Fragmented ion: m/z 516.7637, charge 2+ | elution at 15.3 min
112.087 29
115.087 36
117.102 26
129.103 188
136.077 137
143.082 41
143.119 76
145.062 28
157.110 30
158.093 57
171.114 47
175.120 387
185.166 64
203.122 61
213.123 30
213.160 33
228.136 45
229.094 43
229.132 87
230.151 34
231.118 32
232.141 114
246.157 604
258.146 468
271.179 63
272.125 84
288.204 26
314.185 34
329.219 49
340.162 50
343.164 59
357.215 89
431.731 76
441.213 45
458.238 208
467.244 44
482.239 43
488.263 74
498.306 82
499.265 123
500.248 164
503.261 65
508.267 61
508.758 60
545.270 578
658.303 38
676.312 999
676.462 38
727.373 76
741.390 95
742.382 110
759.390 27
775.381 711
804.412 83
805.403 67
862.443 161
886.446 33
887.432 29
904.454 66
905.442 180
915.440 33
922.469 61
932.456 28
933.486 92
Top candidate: SGIVMSPEGR [99%]
Modifications: none
Formula: C42H73N13O15S
Theoretical neutral mass: 1031.5070 Da
Error: +5.7 ppm
Observed mass: 1031.513 Da
Stretches of unproven order: S1-G2, P7-E8
Annotation:
- Imm-R-NH3, 112.087
- internal GI-CO, 143.119
- b2, 145.062
- y1-H2O, 157.110
- y1-NH3, 158.093
- internal GI, 171.114
- y1, 175.120
- internal IV-CO, 185.166
- internal VM-CO, 203.122
- internal IV, 213.160
- a3, 230.151
- internal VM, 231.118
- y2, 232.141
- b3, 258.146
- a4, 329.219
- b4, 357.215
- y4-NH3, 441.213
- y4, 458.238
- y5, 545.270
- y6-H2O, 658.303
- y6, 676.312
- y7, 775.381

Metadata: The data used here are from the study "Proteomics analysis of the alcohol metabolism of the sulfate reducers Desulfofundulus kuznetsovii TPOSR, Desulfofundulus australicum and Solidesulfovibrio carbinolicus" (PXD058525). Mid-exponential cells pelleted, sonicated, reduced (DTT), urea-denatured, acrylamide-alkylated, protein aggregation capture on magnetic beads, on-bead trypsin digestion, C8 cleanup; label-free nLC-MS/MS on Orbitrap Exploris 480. Protease: trypsin. Instrument: Orbitrap Exploris 480 (fragmentation by HCD).